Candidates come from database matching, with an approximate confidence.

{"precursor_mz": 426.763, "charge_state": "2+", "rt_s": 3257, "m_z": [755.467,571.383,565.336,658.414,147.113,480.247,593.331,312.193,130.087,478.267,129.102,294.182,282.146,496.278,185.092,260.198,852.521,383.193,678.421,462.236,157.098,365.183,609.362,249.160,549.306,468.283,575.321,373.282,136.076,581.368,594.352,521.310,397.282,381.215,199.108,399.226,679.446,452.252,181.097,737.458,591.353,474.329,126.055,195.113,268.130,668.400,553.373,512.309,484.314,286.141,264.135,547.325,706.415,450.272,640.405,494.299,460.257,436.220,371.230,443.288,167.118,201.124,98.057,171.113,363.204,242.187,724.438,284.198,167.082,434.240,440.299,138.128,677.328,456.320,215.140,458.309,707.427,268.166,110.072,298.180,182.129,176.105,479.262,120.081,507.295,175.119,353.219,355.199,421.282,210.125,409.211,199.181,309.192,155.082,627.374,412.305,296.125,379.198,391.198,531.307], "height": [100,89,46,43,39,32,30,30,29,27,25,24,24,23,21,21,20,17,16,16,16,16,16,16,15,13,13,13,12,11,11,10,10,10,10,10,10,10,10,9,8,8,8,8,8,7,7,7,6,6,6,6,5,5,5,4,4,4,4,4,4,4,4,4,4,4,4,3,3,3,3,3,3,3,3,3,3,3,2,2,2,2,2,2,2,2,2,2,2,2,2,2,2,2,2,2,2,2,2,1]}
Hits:
1. KSYTIIK | 80%
2. PTSLPLPK | 10%
Observed mass: 851.511 Da
Annotated peaks, assuming the first: 147.113 is y1 | 260.198 is y2 | 373.282 is y3 | 474.329 is y4 | 379.198 is b3 | 480.247 is b4 | 593.331 is b5 | 706.415 is b6 | 129.102 is y1-H2O | 130.087 is y1-NH3 | 242.187 is y2-H2O | 456.320 is y4-H2O | 199.108 is b2-NH3 | 462.236 is b4-H2O | 575.321 is b5-H2O | 452.252 is a4 | 565.336 is a5 | 678.421 is a6 | 852.521 is precursor | 136.076 is Y immonium

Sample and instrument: Conditions of this sample: organism: Cuerna striata; material: spermatostyles (pooled from several males); extract: SDS-PAGE gel slice, in-gel tryptic digest; fraction: gel slice 4. Protease used: trypsin. Acquired on Orbitrap Fusion Lumos.